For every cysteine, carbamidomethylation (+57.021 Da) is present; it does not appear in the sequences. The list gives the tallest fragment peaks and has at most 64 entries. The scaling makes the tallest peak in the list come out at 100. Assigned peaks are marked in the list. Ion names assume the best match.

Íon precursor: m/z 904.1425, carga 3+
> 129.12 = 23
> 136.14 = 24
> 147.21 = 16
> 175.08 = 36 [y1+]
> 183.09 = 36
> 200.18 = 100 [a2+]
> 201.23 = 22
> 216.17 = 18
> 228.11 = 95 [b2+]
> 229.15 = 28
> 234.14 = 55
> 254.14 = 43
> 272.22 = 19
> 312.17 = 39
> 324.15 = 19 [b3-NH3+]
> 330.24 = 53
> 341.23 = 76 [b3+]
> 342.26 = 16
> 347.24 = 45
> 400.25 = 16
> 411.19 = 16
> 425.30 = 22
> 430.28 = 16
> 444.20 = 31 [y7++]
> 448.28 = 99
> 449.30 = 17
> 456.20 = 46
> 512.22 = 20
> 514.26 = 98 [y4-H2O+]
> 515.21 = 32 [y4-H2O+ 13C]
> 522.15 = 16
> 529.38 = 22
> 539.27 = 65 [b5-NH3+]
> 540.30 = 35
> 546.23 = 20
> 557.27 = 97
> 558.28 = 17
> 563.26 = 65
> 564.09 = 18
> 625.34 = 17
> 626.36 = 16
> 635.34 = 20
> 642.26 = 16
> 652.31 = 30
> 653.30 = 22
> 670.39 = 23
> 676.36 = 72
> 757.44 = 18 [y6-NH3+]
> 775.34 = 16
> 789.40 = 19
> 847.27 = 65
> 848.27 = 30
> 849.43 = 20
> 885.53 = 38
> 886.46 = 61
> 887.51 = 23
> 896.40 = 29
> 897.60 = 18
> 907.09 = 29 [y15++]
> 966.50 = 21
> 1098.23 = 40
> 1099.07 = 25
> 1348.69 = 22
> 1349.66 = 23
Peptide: QVLNTQDVQDVQNVQNILEMLLR [0.55]

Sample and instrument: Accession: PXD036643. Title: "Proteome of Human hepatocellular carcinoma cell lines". Organism of origin: Homo sapiens. Protease used: trypsin. Instrument: Q Exactive HF (fragmentation by HCD). Fragments were measured at unit resolution, so match them within 0.5 m/z.